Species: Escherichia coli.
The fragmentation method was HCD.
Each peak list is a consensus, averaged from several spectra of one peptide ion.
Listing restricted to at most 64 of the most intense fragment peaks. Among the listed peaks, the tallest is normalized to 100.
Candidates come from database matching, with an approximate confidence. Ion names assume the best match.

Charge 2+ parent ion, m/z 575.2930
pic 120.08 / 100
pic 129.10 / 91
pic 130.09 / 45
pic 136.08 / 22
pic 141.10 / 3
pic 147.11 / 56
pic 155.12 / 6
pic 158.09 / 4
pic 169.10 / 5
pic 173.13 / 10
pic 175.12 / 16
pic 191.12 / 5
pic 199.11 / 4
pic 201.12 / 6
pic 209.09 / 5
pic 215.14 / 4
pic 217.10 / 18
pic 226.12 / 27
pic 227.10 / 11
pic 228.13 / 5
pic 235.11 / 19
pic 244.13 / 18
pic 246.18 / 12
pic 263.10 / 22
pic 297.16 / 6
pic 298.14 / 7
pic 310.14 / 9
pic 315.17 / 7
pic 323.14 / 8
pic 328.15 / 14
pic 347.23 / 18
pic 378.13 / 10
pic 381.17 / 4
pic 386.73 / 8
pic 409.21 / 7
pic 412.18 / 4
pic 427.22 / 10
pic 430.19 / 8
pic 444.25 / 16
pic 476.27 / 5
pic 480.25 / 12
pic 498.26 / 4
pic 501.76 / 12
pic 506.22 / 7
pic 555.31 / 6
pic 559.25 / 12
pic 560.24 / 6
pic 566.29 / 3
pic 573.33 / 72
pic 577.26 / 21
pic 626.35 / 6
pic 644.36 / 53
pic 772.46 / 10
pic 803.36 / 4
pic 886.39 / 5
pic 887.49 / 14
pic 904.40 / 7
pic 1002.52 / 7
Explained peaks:
F immonium	120.08
y1-18	129.10
y1-17	130.09
AP-28 internal	141.10
y1	147.11
AP internal	169.10
TV-28 internal	173.13
PE-28 internal	199.11
TV internal	201.12
PE-18 internal	209.09
PE internal	227.10
a2	235.11
DK internal	244.13
y2	246.18
b2	263.10
APE internal	298.14
PET-18 internal	310.14
DKA internal	315.17
PET internal	328.15
y3	347.23
b3	378.13
y7^2	386.73
PETV internal	427.22
DDKA internal	430.19
y8^2	444.25
y4	476.27
y9^2	501.76
b4	506.22
y5-18	555.31
b5-18	559.25
precursor-18^2	566.29
y5	573.33
b5	577.26
y6-18	626.35
y6	644.36
y7	772.46
b7	803.36
b8-18	886.39
y8	887.49
b8	904.40
y9	1002.52
Candidate: FDDKAPETVK
P(correct): 99%
Elemental formula: C51H80N12O18
Calculated mass: 1148.5714 Da
Source protein: Peptidyl-prolyl cis-trans isomerase B (ppiB, P23869)
Protein positions: 16-25
Order not fixed by the main ion series: none